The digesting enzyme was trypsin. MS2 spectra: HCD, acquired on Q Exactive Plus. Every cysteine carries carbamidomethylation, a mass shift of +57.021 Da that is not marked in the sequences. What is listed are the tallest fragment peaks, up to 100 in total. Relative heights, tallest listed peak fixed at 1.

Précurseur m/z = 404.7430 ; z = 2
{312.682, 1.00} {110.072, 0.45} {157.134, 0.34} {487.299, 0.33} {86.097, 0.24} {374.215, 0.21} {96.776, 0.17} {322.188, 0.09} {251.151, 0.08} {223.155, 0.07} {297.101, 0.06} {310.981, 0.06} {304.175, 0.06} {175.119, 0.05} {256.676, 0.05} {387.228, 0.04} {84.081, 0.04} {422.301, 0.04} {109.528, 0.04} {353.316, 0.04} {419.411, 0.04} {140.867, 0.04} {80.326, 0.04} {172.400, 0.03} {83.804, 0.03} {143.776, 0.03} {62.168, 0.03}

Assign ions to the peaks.
- y1 +R, 175.119
- y3 +QA, 374.215
- y4 +I, 487.299
- y5 2+ +H, 312.682
- b3 +AIH, 322.188
- b3-H2O, 304.175
- a2, 157.134
- IH-CO internal, 223.155
- IH internal, 251.151
- L/I immonium, 86.097
- H immonium, 110.072

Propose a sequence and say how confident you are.
AIHIQAR
Reliability: almost certain